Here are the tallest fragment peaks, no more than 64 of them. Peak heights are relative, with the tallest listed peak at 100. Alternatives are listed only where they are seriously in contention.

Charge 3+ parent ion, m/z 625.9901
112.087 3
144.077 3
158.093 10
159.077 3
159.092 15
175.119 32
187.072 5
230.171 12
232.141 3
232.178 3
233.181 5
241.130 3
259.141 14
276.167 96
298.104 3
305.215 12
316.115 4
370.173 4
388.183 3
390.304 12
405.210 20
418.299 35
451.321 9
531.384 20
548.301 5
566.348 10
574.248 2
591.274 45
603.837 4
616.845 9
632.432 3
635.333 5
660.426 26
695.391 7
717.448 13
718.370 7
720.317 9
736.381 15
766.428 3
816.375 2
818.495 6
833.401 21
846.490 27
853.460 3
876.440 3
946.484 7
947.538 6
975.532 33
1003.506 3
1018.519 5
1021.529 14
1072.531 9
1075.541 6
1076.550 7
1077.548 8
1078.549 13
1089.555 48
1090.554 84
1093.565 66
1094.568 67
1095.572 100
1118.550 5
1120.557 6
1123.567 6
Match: [TMTpro]-QDSTWTSAEDK[TMTpro] - probable, 90%
PTMs: a TMTpro tag on the N-terminus and a TMTpro tag on K11; Formula: C68[13C]14H128N16[15N]4O29; Theoretical neutral mass: 1874.9507 Da; Mass error: -1.2 ppm; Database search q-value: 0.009; Protein match: Complement component receptor 1-like protein (Cr1l, Q64735); Protein positions: 130-140; Taxon: Mus musculus; Measured neutral mass: 1874.948 Da
Ions assigned:
- Imm-W, 159.092
- intact tag, 305.215
- y1+, 451.321
- b2+, 548.301
- y2+, 566.348
- b3+, 635.333
- y3+, 695.391
- b4-H2O+, 718.370
- b4+, 736.381
- y4+, 766.428
- y5+, 853.460
- y7-NH3+, 1123.567
Apparently also in the isolation window: [TMTpro]-LLEGEETR, 2+, precursor 625.85. Ions: y1+ 175.119, y2+ 276.167, y3+ 405.210, b2+ 531.384, y5+ 591.274, b3+ 660.426, b4+ 717.448, y6+ 720.317, y7+ 833.401, b5+ 846.490, b6+ 975.532

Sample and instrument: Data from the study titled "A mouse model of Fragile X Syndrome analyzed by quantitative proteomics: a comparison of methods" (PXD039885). Source organism: Mus musculus. Digestion was done with trypsin. Instrument: Orbitrap Eclipse, HCD.